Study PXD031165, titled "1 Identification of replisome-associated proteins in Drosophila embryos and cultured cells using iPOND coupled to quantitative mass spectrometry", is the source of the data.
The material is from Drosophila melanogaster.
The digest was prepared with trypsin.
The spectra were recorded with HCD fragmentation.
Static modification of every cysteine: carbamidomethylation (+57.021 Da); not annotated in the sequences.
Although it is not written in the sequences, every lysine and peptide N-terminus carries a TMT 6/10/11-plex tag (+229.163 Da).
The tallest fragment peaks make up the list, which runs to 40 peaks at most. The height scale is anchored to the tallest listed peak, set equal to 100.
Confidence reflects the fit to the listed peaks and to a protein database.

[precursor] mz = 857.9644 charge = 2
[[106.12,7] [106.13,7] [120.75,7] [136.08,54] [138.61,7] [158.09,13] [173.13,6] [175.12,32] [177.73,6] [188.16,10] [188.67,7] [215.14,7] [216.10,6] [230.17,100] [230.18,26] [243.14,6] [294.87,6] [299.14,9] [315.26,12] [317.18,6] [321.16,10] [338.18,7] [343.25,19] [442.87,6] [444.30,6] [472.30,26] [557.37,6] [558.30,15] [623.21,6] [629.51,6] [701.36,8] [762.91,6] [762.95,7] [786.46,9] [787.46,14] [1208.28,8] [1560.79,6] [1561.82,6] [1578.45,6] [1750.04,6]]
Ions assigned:
175.12: y1
338.18: y2
701.36: y5
343.25: b1
472.30: b2
786.46: b5
158.09: y1-NH3
321.16: y2-NH3
315.26: a1
444.30: a2
136.08: immonium Y
230.17: intact tag
Proposed peptide: LELSNVESLYYR
Probability: 0.99
Modified residues: only the fixed ones
Theoretical neutral mass: 1713.9140 Da
Error: +0.1 ppm
Backbone bonds with an ion: 6 of 11
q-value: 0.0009
Residues whose order the peaks leave open: L3-N5, V6-E7, S8-Y10